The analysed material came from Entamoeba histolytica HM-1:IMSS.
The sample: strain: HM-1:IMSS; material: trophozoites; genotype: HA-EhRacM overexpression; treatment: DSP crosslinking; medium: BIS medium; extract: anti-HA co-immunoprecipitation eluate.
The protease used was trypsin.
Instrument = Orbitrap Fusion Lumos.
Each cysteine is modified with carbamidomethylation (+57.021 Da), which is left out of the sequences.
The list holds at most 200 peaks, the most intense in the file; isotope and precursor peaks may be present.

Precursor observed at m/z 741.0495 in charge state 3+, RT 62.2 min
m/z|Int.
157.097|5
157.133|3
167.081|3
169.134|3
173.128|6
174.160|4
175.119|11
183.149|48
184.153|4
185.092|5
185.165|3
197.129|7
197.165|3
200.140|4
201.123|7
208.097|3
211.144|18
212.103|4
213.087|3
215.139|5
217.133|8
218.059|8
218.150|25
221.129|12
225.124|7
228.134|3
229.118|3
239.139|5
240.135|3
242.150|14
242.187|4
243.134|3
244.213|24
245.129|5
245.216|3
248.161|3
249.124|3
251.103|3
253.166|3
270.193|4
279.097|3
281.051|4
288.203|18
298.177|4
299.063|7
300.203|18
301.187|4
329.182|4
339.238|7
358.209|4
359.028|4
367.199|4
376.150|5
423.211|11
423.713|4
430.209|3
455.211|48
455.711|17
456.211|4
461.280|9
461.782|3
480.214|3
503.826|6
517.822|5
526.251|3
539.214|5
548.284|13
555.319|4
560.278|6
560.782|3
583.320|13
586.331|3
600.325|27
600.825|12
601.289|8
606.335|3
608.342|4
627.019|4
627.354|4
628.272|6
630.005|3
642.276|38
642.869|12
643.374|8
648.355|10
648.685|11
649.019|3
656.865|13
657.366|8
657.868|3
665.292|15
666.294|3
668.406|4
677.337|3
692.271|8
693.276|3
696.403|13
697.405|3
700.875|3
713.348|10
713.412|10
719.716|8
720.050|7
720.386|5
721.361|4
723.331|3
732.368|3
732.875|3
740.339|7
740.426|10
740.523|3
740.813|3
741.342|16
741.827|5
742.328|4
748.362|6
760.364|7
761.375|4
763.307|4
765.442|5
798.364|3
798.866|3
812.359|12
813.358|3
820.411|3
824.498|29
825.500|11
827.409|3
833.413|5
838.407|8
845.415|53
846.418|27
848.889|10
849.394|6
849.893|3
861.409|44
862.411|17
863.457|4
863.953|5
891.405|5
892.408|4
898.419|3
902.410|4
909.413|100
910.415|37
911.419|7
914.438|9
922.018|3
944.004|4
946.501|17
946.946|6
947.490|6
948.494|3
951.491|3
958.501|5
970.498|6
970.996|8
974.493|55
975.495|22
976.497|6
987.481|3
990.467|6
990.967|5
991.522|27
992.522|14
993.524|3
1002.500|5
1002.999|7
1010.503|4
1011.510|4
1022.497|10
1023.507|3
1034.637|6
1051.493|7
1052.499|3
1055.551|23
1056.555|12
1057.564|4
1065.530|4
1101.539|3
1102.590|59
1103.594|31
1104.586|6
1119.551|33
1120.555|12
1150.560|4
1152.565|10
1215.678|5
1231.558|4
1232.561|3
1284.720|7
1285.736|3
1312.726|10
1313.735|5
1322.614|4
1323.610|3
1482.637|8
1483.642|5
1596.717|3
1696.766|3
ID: YDLRPSELKPLPFGQM[+15.9949]DAK
Assignment confidence: very strong
Mods: oxidation on M16 | Calculated monoisotopic mass: 2220.1249 Da | Error: +0.8 ppm | Share of listed intensity explained: 51% | From protein: Phospholipase B-like (EHI_118820, C4LYN0) | Residues: 477-495 | Taxon: Entamoeba histolytica | Measured neutral mass: 2220.127 Da | Residues the ladder does not order: Y1-D2, L3-R4, P5-S6, G14-Q15, M16-D17, A18-K19
Fragment assignments:
  218.150 y2
  480.214 y4
  665.292 y6
  812.359 y7
  909.413 y8
  455.211 y8²⁺
  1022.497 y9
  1119.551 y10
  560.278 y10²⁺
  279.097 b2
  548.284 b4
  732.368 b6
  861.409 b7
  974.493 b8
  1102.590 b9
  600.325 b10²⁺
  1312.726 b11
  656.865 b11²⁺
  1002.500 b17²⁺
  200.140 y2-H2O
  201.123 y2-NH3
  748.362 y7-CH4SO
  845.415 y8-CH4SO
  891.405 y8-H2O
  423.211 y8-CH4SO²⁺
  958.501 y9-CH4SO
  1055.551 y10-CH4SO
  1101.539 y10-H2O
  648.355 b11-NH3²⁺
  251.103 a2
  833.413 a7
  946.501 a8
  719.716 prec-CH4SO³⁺
  339.238 LKP internal
  430.209 PFGQ internal
  692.271 PFGQM[+15.9949]D internal
  423.713 y8-CH4SO²⁺+i
  455.711 y8²⁺+i
  456.211 y8²⁺+2i
  560.782 y10²⁺+i
  600.825 b10²⁺+i
  657.366 b11²⁺+i
  657.868 b11²⁺+2i
  666.294 y6+i
  693.276 PFGQM[+15.9949]D internal+i
  720.050 prec-CH4SO³⁺+i
  720.386 prec-CH4SO³⁺+2i
  813.358 y7+i
  846.418 y8-CH4SO+i
  862.411 b7+i
  892.408 y8-H2O+i
  910.415 y8+i
  911.419 y8+2i
  975.495 b8+i
  976.497 b8+2i
  1002.999 b17²⁺+i
  1023.507 y9+i
  1056.555 y10-CH4SO+i
  1057.564 y10-CH4SO+2i
  1103.594 b9+i
  1120.555 y10+i
  1313.735 b11+i